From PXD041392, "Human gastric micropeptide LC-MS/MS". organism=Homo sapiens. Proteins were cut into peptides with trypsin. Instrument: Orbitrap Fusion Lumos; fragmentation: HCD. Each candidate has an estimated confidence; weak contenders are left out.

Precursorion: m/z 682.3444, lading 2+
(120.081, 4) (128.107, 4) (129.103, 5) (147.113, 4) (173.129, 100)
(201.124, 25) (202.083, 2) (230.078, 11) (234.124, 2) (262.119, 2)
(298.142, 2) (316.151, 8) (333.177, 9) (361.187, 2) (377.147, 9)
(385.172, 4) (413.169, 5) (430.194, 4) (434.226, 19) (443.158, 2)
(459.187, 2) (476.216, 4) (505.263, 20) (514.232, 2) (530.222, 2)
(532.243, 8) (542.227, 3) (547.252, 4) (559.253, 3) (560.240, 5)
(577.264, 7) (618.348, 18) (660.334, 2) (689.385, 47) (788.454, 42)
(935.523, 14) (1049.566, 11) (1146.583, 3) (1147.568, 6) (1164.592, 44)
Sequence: KDKDQDSITGEK
Posterior probability: 90%
Alternatives: nothing close
Monoisotopic mass: 1362.6627 Da
Explained intensity: 10%
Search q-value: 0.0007
Explained peaks: y1 (147.113); y3 (333.177); y4 (434.226); y1-H2O (129.103); y3-NH3 (316.151)